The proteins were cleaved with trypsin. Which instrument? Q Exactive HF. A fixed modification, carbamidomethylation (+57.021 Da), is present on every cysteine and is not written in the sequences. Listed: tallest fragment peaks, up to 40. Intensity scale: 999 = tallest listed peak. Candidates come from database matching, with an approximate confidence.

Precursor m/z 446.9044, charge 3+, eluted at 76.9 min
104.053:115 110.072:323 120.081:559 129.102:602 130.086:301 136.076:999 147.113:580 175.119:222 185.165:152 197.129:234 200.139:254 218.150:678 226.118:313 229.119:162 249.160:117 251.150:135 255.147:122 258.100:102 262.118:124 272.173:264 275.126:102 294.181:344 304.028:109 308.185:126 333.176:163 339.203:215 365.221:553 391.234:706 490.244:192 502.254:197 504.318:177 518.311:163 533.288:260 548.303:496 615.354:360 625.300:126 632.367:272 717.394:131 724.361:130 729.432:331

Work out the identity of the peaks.
M immonium (104.053) | H immonium (110.072) | F immonium (120.081) | y1-H2O (129.102) | y1-NH3 (130.086) | y1 (147.113) | a2 (200.139) | y2 (294.181) | b4 (502.254) | y5 (625.300) | y6 (724.361)

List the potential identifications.
NLHHIVEAMFK, 0.99